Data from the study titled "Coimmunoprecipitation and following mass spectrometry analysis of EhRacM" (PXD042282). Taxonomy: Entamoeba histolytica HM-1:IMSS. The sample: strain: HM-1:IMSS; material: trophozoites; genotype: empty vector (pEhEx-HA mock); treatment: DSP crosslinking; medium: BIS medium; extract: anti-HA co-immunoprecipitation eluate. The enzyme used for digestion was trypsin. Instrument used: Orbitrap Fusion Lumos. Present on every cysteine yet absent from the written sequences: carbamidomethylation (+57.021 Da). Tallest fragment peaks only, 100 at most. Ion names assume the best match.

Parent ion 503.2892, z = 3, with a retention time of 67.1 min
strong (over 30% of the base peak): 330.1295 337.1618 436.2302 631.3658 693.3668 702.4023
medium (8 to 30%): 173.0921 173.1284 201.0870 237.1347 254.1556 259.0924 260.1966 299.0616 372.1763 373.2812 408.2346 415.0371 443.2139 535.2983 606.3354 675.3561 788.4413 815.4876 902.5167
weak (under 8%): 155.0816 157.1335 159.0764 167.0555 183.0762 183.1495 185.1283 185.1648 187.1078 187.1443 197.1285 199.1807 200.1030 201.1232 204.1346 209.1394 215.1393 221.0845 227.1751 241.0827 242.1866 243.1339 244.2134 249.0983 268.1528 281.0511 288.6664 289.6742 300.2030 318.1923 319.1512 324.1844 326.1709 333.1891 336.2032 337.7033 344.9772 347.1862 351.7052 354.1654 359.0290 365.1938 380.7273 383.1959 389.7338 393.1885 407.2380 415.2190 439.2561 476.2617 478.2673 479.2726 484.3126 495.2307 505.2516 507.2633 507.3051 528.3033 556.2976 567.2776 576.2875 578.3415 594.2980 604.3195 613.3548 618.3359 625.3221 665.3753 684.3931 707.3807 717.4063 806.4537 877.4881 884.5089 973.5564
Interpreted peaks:
157.1335	internal-LA-CO
159.0764	internal-AS
173.0921	internal-AE-CO
173.1284	internal-SL-CO
183.0762	b2-NH3
185.1283	internal-LA
187.1443	y3^2
199.1807	internal-LI-CO
200.1030	b2
201.0870	internal-AE
201.1232	internal-SL
209.1394	internal-HV-CO
215.1393	internal-EL-CO
227.1751	internal-LI
237.1347	internal-HV
241.0827	internal-EE-H2O
242.1866	y2-H2O
243.1339	internal-EL
259.0924	internal-EE
260.1966	y2
268.1528	b5^2
319.1512	b3-H2O
330.1295	internal-AEE
336.2032	internal-HVV
337.1618	b3
347.1862	b7^2
351.7052	y6^2
354.1654	internal-EEL-H2O
365.1938	internal-QHV
372.1763	internal-EEL
373.2812	y3
407.2380	internal-HVVA
408.2346	a4
436.2302	b4
443.2139	internal-LAEE
484.3126	y4-H2O
507.3051	a5
528.3033	y10-NH3^2
535.2983	b5
578.3415	a6
606.3354	b6
613.3548	y5-H2O
631.3658	y5
665.3753	a7
675.3561	b7-H2O
684.3931	y6-H2O
693.3668	b7
702.4023	y6
788.4413	b8-H2O
806.4537	b8
815.4876	y7
877.4881	b9
884.5089	y8-H2O
902.5167	y8
973.5564	y9
Suggested sequence: AQHVVASLAEELIK
Confidence: secure, 99%
Chemical formula: C67H114N18O21
Intensity explained: 77%
Cleavages seen: 10 of 13
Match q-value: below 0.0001
Observed mass: 1506.846 Da